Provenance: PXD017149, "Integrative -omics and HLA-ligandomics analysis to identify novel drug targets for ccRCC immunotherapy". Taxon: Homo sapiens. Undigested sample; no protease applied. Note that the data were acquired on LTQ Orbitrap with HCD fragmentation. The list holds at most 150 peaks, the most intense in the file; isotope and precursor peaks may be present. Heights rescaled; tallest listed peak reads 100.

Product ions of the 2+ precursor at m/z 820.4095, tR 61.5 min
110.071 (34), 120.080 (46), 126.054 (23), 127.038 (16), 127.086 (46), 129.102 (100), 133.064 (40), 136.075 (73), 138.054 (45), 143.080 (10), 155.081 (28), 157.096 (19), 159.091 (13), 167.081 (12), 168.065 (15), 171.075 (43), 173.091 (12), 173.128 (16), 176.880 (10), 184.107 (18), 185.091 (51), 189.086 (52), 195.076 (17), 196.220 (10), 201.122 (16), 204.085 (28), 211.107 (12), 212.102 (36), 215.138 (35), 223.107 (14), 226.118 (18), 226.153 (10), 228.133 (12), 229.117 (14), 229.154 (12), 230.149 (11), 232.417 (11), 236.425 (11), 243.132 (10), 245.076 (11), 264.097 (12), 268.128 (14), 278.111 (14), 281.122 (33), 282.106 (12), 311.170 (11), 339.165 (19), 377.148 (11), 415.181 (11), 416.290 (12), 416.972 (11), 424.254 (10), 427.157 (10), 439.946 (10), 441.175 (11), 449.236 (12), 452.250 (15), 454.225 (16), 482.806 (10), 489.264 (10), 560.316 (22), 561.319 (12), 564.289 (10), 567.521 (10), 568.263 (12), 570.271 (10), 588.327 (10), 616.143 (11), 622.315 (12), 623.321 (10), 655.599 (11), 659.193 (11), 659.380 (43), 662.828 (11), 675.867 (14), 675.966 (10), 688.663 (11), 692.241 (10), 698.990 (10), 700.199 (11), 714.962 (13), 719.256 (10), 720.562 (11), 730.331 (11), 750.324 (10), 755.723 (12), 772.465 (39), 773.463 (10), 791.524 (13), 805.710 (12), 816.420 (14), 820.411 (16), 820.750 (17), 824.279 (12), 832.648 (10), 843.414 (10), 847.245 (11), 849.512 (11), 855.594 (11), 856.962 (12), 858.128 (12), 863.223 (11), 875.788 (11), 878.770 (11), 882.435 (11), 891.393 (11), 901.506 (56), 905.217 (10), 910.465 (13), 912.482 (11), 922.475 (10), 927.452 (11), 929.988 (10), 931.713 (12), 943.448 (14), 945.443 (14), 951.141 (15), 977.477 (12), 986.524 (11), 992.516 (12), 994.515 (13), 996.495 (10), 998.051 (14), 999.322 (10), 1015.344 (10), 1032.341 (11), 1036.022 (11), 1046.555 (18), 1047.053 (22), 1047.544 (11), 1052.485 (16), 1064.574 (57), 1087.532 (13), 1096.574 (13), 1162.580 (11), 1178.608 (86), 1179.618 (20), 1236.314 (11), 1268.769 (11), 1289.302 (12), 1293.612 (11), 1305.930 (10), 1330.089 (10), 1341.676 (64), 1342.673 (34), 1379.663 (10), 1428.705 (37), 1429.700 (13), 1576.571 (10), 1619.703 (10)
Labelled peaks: 1178.608 (y10), 136.075 (imm(Y)), 1341.676 (y11), 1064.574 (y9), 901.506 (y8), 659.380 (y6), 772.465 (y7), 1428.705 (y12), 212.102 (b2), 1342.673 (y11 isotope), 281.122 (b3-H2O), 560.316 (y5), 1179.618 (y10 isotope), 184.107 (a2), 1046.555 (y9-H2O), 195.076 (b2-NH3), 201.122 (y2-H2O), 1429.700 (y12 isotope), 282.106 (b3-NH3), 561.319 (y5 isotope), 441.175 (int(YNY)), 662.828 (y11-NH3 2+), 773.463 (y7 isotope)
Putative IDs:
1) NPSYNYEIVNRASL (99%)
Molecular formula: C72H110N20O24
Calculated monoisotopic mass: 1638.8002 Da
Precursor mass error: +2.6 ppm
Share of listed intensity explained: 28%
Cleavages seen: 8 of 13
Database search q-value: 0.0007
Species: Homo sapiens
Precursor neutral mass: 1638.804 Da